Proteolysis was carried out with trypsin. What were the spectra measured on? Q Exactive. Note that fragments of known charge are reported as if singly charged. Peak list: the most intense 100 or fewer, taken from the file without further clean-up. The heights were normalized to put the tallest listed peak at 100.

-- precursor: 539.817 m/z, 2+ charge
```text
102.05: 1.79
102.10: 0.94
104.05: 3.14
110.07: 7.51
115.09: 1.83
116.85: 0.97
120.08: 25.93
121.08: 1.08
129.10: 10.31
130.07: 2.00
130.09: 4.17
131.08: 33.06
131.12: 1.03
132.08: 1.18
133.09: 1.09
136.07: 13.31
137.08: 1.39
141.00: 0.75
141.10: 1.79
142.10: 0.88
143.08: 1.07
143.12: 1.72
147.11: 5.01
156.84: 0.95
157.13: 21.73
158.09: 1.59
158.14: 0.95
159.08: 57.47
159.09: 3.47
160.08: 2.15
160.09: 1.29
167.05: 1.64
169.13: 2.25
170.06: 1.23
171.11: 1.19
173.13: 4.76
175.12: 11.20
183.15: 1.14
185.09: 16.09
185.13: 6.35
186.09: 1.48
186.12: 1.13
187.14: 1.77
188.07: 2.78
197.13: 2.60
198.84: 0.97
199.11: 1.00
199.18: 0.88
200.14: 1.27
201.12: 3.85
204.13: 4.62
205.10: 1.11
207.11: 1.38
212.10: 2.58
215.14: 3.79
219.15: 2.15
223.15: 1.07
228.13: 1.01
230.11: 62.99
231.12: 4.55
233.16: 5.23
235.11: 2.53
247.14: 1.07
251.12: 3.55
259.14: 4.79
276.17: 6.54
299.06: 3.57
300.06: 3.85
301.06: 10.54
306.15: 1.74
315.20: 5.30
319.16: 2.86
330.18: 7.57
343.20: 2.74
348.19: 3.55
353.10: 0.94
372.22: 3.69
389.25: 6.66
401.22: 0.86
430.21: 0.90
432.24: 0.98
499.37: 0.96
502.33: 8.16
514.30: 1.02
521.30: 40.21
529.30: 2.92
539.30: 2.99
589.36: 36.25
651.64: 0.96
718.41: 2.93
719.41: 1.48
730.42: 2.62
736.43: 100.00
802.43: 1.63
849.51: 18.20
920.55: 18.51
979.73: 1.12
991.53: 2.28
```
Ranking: {"SAAIFSILTR": "99%"}
Elemental formula: C49H83N13O14
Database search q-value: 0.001
Peak assignments:
m/z 115.09: AA-CO internal
m/z 120.08: imm F
m/z 121.08: imm F 13C
m/z 131.08: a2
m/z 143.08: AA internal
m/z 157.13: AI-CO internal
m/z 158.09: y1-NH3
m/z 158.14: AI-CO internal 13C
m/z 159.08: b2
m/z 160.08: b2 13C
m/z 173.13: SI-CO internal
m/z 175.12: y1
m/z 185.13: AI internal
m/z 187.14: LT-CO internal
m/z 197.13: LT-H2O internal
m/z 201.12: SI internal
m/z 207.11: FS-CO internal
m/z 212.10: b3-H2O
m/z 215.14: LT internal
m/z 230.11: b3
m/z 231.12: b3 13C
m/z 235.11: FS internal
m/z 259.14: y2-NH3
m/z 276.17: y2
m/z 315.20: a4
m/z 330.18: IFS-H2O internal
m/z 343.20: b4
m/z 348.19: IFS internal
m/z 372.22: y3-NH3
m/z 389.25: y3
m/z 502.33: y4
m/z 589.36: y5
m/z 718.41: y6-H2O
m/z 719.41: y6-NH3
m/z 736.43: y6
m/z 849.51: y7
m/z 920.55: y8